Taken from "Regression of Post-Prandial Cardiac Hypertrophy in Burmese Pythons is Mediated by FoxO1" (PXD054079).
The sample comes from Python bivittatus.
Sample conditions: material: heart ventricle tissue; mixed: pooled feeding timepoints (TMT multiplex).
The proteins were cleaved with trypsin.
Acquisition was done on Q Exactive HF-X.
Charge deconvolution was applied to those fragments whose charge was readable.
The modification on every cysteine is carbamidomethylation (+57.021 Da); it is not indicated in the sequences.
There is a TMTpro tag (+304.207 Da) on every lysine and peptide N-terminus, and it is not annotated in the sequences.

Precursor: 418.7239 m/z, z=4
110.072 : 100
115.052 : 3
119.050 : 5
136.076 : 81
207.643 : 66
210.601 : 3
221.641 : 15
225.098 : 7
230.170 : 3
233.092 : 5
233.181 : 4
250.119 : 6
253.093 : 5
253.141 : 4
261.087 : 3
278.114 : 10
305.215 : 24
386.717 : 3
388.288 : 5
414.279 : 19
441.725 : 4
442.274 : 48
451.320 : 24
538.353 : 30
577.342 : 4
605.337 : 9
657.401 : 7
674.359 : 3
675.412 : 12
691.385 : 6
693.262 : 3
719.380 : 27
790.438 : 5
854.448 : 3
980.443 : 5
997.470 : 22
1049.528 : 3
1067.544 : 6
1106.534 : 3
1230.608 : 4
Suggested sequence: HYNYDHSK - very high, 99%
Modifications: only the fixed ones
Monoisotopic mass: 1670.8662 Da
Matched intensity: 81%
Precursor neutral mass: 1670.866 Da
Residues the ladder does not order: none
Annotated peaks:
- 110.072: imm(H)
- 136.076: imm(Y)
- 221.641: b1++
- 225.098: int HS
- 250.119: int YN-CO
- 253.093: int DH
- 278.114: int YN
- 305.215: cleaved tag
- 386.717: y4-H2O++
- 414.279: a1
- 441.725: b4++
- 442.274: b1
- 451.320: y1
- 538.353: y2
- 577.342: a2
- 605.337: b2
- 657.401: y3-H2O
- 675.412: y3
- 691.385: a3
- 719.380: b3
- 790.438: y4
- 980.443: b5-NH3
- 997.470: b5
- 1049.528: y6-H2O
- 1067.544: y6
- 1230.608: y7